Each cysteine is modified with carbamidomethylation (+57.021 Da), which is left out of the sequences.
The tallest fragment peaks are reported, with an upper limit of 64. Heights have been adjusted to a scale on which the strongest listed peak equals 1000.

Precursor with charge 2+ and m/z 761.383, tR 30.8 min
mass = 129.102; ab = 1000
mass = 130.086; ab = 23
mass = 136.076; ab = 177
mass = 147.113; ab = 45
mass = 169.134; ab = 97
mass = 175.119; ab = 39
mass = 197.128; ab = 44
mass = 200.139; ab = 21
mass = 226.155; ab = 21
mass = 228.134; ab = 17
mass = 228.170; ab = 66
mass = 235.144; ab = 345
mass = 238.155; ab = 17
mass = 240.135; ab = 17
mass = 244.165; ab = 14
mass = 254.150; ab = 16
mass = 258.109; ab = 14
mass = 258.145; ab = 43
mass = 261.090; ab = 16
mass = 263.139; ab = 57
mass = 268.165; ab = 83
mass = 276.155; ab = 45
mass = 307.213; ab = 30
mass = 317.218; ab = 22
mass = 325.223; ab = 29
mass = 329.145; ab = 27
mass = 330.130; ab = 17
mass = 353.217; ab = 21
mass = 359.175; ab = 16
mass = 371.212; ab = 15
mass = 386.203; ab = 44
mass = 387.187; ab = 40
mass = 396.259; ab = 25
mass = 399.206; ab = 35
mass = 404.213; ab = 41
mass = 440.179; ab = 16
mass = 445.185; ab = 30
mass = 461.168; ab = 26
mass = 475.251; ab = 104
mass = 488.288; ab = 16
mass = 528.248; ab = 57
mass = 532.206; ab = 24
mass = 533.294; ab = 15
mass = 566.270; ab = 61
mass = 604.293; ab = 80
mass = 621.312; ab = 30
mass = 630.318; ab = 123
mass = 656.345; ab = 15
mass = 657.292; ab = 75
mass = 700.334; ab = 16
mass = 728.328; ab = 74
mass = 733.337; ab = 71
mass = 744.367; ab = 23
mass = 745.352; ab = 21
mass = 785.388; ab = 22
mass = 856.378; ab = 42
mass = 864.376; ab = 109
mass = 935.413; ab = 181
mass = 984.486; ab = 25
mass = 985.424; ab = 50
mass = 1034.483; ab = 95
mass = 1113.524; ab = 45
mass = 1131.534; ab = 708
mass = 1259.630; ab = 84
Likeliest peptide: YVKPVAMEEAQEK
Posterior probability: 0.99
Formula: C67H108N16O22S | Calculated mass: 1520.7545 Da | Matched intensity: 87% | Bond coverage: 11 of 12 | Neutral mass: 1520.751 Da
Fragment matches:
y1-H2O 129.102
y1-NH3 130.086
Y immonium 136.076
y1 147.113
internal-PV-CO 169.134
internal-PV 197.128
internal-KP 226.155
internal-VK 228.170
a2 235.144
internal-QE 258.109
y2-H2O 258.145
internal-ME 261.090
b2 263.139
internal-PVA 268.165
y2 276.155
internal-VKP 325.223
internal-EAQ 329.145
internal-EEA 330.130
y3-H2O 386.203
y3-NH3 387.187
internal-KPVA 396.259
internal-PVAM 399.206
y3 404.213
internal-AMEE 461.168
y4 475.251
b4 488.288
internal-PVAME 528.248
y10++ 566.270
y5 604.293
y11-H2O++ 621.312
y11++ 630.318
internal-PVAMEE 657.292
y6 733.337
y7 864.376
y8 935.413
y9 1034.483
y10-H2O 1113.524
y10 1131.534
y11 1259.630

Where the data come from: The origin of the sample is Homo sapiens. Recorded for this sample: clinical group: histologically normal; time: adult; material: retina; extract: basic reversed-phase peptide fractionation; method: basic reversed-phase fractionation, LTQ Orbitrap Elite; fraction: 23. Fragmentation type: HCD.